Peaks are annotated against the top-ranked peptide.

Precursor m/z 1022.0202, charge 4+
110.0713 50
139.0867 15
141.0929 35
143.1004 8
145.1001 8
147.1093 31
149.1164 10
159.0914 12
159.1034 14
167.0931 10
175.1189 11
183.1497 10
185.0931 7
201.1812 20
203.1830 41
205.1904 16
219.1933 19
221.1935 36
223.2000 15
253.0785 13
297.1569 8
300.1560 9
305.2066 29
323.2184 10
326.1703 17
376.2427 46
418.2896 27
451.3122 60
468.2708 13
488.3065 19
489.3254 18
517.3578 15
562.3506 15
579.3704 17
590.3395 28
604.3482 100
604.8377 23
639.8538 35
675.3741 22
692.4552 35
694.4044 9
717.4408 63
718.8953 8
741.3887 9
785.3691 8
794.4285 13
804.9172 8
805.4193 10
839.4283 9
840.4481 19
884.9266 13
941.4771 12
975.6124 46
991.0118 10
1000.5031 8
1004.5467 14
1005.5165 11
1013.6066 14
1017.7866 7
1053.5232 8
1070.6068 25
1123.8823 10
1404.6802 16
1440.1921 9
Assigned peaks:
451.3122  y1 +K[+304.2054]
579.3704  y2 +Q
692.4552  y3 +L
975.6124  y6 +PSV
488.3065  y6^2
376.2427  b1 +[+304.2054]-A
489.3254  b2 +I
717.4408  b4 +DI
1013.6066  b7 +PAQ
1070.6068  b8 +G
604.3482  b9^2 +H
639.8538  b10^2 +A
675.3741  b11^2 +A
718.8953  b12^2 +S
804.9172  b14^2 +GD
884.9266  b15^2 +C[+57.0215]
941.4771  b16^2 +I
991.0118  b17^2 +V
1404.6802  b25^2
562.3506  y2-NH3
1000.5031  y17-H2O^2
185.0931  int PS
326.1703  int DIP
110.0713  immonium H
159.0914  immonium W
805.4193  b14^2 iso1
Putative IDs:
1) [+304.2054]-AIDIPAQGHAASGDC[+57.0215]IVSGWGTTSEGGSTPSVLQK[+304.2054] and a sodium ion in place of a proton (+21.982 Da), position not fixed by the fragments - high
Observed mass: 4084.052 Da

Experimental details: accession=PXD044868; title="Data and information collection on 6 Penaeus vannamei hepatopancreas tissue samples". Source species: Penaeus vannamei. Shrimp (Penaeus vannamei) were injected with dsRNA against interferon regulatory factor (PvIRF) or control EGFP dsRNA, then infected with white spot syndrome virus 12 h later. Hepatopancreas was collected 12 h after infection, pooled into three subgroups per group, and profiled by iTRAQ quantitative proteomics. Experimental condition: material: hepatopancreas; treatment: white spot syndrome virus infection; time: 12 h post infection. Digested with trypsin. The experiment used Q Exactive HF as its mass spectrometer.